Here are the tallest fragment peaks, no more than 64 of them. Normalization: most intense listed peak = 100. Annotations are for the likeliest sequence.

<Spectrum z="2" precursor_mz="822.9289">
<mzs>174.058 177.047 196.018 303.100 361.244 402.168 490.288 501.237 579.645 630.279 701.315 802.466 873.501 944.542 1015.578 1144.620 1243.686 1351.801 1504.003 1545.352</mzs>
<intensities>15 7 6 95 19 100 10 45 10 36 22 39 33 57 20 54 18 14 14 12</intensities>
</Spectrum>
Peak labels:
ion	m/z
y3 +TLK	361.244
y4 +E	490.288
y7 +AQL	802.466
y8 +A	873.501
y9 +A	944.542
y10 +A	1015.578
y11 +E	1144.620
y12 +V	1243.686
b1 +(ac)-M	174.058
b2 +E	303.100
b3 +V	402.168
b4 +V	501.237
b5 +E	630.279
b6 +A	701.315
Best candidate: (ac)-MEVVEAAAAQLETLK
Estimated confidence: secure, 99%
Modified residues: acetylation on the N-terminus
Calculated monoisotopic mass: 1643.8440 Da
Bonds covered: 10 of 14
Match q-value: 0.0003
Source protein: H/ACA ribonucleoprotein complex non-core subunit NAF1 (NAF1, Q96HR8)
Species: Homo sapiens
Precursor neutral mass: 1643.843 Da

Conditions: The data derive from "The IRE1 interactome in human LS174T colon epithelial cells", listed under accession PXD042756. Taxonomy: Homo sapiens. Recorded for this sample: strain: LS174T; material: colon epithelial cell line. The enzyme used for digestion was trypsin. Data acquired on Q Exactive. Fragment m/z values are singly charged equivalents where a charge could be assigned, and as recorded otherwise.